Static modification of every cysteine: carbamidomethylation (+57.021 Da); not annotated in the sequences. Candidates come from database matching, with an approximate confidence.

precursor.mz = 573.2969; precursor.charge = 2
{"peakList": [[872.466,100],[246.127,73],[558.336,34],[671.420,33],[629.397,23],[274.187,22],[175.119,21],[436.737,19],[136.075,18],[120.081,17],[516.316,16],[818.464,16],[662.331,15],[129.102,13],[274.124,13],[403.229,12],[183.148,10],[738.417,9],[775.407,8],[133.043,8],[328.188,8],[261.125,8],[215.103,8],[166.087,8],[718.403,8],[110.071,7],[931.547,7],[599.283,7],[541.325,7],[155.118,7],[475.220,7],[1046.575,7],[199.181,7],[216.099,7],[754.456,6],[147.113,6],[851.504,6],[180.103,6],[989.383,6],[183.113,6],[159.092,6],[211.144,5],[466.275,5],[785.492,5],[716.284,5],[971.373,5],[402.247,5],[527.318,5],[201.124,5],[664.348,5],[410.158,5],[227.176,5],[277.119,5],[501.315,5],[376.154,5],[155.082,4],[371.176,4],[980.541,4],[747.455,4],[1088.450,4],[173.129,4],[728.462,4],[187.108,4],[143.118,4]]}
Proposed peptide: CLPLCLDVR
Estimated confidence: high
Alternative assignments: none
Formula: C48H84N14O14S2 | Error: +5.2 ppm | Intensity explained: 40% | Bond coverage: 5 of 8 | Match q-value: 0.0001 | Observed mass: 1144.579 Da
Fragment annotation:
133.043  a1+
175.119  y1+
246.127  a2+
274.124  b2+
274.187  y2+
371.176  b3+
436.737  y7++
599.283  int. PLCLD
662.331  y5+
775.407  y6+
872.466  y7+
Likely also present: VDLM[Oxidation]LGVNLR, 2+, precursor 573.32. Ions: b2+ 215.103, b3+ 328.188, y3+ 402.247, b4+ 475.220, y4+ 501.315, y5+ 558.336, y6+ 671.420, y8+ 931.547

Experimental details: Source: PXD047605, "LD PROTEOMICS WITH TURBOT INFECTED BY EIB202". In terms of species, the sample is from Scophthalmus maximus. Proteolytic enzyme: trypsin. Instrument: Q Exactive HF; fragmentation: HCD.